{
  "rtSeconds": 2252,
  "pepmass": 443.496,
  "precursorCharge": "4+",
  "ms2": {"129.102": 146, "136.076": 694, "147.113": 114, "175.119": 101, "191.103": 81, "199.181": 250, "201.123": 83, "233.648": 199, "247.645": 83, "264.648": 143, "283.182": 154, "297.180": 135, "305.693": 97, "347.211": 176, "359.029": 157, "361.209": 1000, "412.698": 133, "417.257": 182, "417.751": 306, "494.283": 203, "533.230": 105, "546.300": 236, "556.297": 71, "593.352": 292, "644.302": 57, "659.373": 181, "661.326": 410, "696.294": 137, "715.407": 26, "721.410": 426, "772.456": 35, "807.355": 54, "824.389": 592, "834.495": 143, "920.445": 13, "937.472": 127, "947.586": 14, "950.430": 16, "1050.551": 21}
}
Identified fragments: 147.11 y1 | 417.26 y3 | 546.30 y4 | 661.33 y5 | 824.39 y6 | 412.70 y6^2 | 937.47 y7 | 1050.55 y8 | 191.10 b3^2 | 494.28 b4 | 247.65 b4^2 | 593.35 b5 | 297.18 b5^2 | 721.41 b6 | 361.21 b6^2 | 834.50 b7 | 417.75 b7^2 | 947.59 b8 | 129.10 y1-H2O | 264.65 y4-H2O^2 | 644.30 y5-NH3 | 807.36 y6-NH3 | 920.45 y7-NH3 | 201.12 internal SI | 136.08 Y immonium
Best hit: HRSIVQIIYDENRK, 0.50; alternatively HRSLVQIIYDENRK, 0.50
Mass alone cannot separate the I and L versions.
Observed mass: 1769.955 Da

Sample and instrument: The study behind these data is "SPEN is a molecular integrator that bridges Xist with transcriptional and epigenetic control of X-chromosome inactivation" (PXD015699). Species sampled: Mus musculus. Sample conditions: material: nuclear extract; extract: GFP-trap immunoprecipitate. The sample was digested using trypsin. The fragmentation method was HCD, and the measurements were made on Q Exactive HF-X.